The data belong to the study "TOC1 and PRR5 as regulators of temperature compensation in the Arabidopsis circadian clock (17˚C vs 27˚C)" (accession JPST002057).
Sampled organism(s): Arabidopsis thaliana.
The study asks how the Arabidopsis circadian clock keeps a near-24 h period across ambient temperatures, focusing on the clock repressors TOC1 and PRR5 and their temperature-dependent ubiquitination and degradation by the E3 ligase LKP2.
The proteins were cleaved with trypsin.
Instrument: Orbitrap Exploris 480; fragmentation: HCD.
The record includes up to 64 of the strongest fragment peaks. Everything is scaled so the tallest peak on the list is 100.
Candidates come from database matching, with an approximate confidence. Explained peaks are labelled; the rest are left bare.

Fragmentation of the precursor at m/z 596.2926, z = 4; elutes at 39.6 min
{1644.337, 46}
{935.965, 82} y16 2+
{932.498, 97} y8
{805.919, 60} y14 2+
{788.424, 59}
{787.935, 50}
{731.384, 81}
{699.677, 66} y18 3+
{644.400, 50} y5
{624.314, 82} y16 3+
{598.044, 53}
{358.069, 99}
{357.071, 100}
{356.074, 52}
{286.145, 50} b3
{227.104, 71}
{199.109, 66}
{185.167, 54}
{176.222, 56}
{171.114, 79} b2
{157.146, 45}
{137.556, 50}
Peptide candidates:
#1 LGDPEPYHQAENVSNSLNNKR: 90%
PTMs: none
Chemical formula: C100H156N32O36
Calculated mass: 2381.1360 Da
Explained intensity: 39%
Bond coverage: 6 of 20
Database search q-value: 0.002